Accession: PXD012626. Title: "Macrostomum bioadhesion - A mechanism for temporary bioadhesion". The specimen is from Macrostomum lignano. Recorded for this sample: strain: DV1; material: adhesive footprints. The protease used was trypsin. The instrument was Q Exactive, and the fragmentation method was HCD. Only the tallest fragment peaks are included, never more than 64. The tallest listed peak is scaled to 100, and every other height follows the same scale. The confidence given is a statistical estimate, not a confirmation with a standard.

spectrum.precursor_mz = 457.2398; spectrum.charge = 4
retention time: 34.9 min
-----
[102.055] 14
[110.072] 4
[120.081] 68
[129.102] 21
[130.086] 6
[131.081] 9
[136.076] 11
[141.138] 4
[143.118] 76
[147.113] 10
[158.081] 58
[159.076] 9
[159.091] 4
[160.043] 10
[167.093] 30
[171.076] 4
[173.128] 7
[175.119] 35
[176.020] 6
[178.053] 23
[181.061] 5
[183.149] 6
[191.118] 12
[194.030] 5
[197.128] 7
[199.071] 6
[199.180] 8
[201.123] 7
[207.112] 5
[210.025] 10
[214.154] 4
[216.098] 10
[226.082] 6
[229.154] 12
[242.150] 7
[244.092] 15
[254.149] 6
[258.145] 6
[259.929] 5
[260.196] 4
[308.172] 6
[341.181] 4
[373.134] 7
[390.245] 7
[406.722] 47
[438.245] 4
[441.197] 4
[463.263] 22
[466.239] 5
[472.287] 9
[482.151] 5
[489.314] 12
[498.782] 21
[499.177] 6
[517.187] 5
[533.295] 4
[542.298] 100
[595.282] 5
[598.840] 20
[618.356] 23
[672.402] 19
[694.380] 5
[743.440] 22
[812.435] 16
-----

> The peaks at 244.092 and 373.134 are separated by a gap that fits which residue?
With a residue mass of 129.043, glutamate (E) matches the gap of 129.042.

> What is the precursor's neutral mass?
Result 1824.930 Da; calc: (m/z − 1.00728) × 4.

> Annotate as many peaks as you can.
* 542.298 = y9++
* 406.722 = y6++
* 175.119 = y1
* 618.356 = y5
* 463.263 = y7++
* 498.782 = y8++
* 598.840 = y10++
* 812.435 = y6
* 244.092 = b2
* 102.055 = imm. E
* 489.314 = y4
* 216.098 = a2
* 472.287 = y4-NH3
* 373.134 = b3
* 390.245 = y3
* 499.177 = b5-H2O
* 258.145 = SGL internal
* 226.082 = b2-H2O
* 466.239 = SALH(+57.02) internal
* 517.187 = b5
* 110.072 = imm. H
* 533.295 = y9-H2O++

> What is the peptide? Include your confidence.
NEESGLISALH(+57.02)EVSKR 0.90

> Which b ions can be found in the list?
b2, b3 and b5.